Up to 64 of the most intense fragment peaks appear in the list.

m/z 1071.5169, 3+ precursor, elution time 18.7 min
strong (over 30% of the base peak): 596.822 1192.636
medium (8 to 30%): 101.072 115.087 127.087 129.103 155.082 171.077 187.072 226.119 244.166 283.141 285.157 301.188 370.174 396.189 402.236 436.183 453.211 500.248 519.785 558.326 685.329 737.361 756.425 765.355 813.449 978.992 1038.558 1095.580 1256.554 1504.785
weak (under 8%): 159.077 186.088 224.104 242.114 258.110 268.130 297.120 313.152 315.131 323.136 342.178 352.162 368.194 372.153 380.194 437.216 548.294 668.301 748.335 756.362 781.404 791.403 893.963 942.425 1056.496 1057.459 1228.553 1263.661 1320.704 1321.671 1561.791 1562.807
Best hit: GEQGEAGQKGDAGAP[Oxidation]GPQGPSGAPGPQGPTGVTGPK
Assignment confidence: leaning, 70%
Observed mass: 3211.529 Da
Annotation:
Imm-Q: 101.072
GP-28 internal: 127.087
y1-18: 129.103
GP internal: 155.082
a2: 159.077
P[Oxidation]G internal: 171.077
QG internal: 186.088
b2: 187.072
PQ internal: 226.119
GAP[Oxidation] internal: 242.114
y2: 244.166
EQ internal: 258.110
P[Oxidation]GP internal: 268.130
GPQ internal: 283.141
b3-18: 297.120
y3: 301.188
AGAP[Oxidation] internal: 313.152
b3: 315.131
QGPS internal: 370.174
b4: 372.153
PQGP internal: 380.194
P[Oxidation]GPQ internal: 396.189
y4: 402.236
PGPQG internal: 437.216
P[Oxidation]GPQG internal: 453.211
y11^2: 519.785
y12^2: 548.294
y6: 558.326
y13^2: 596.822
y8: 756.425
y18^2: 781.404
y9: 813.449
y20^2: 893.963
b10: 942.425
y22^2: 978.992
y11: 1038.558
b11: 1057.459
y12: 1095.580
y13: 1192.636
a14: 1228.553
b14: 1256.554
y15: 1320.704
y17: 1504.785
y18: 1561.791
y18 M+1: 1562.807

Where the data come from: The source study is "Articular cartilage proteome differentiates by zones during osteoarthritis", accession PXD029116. The sample comes from Homo sapiens. Recorded for this sample: material: articular cartilage; extract: deep zone. For digestion, trypsin was used. The spectra were recorded on Q Exactive.